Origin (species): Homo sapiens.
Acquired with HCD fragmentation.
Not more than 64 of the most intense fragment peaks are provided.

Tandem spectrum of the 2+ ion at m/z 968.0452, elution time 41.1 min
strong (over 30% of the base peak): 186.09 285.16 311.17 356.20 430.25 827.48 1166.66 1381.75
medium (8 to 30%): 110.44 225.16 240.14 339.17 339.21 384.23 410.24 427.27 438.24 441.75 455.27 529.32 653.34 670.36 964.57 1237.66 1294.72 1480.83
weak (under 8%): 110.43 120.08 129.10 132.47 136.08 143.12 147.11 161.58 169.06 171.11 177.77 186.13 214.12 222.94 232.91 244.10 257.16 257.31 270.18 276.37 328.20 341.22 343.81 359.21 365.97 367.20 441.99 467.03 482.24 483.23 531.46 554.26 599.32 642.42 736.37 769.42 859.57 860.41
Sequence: ANVAVVSGAPLQ(+0.98)GQLVARPS - near certain, 98%
Monoisotopic mass: 1934.0585 Da
Cleavages seen: 11 of 19
Source protein: Syntenin-1 (SDCBP, O00560)
Peak assignments: int. VA-CO (143.12), b2-NH3 (169.06), int. VA (171.11), b2 (186.09), int. NV-CO (186.13), int. NV (214.12), a3 (257.16), int. VAV (270.18), b3 (285.16), a4 (328.20), b4-NH3 (339.17), int. GAPL (339.21), int. QLV (341.22), b4 (356.20), y3 (359.21), int. NVAV (384.23), y4 (430.25), b5-NH3 (438.24), b5 (455.27), y5 (529.32), b9 (769.42), y8 (827.48), y11 (1166.66), y13 (1294.72), y14 (1381.75), y15 (1480.83)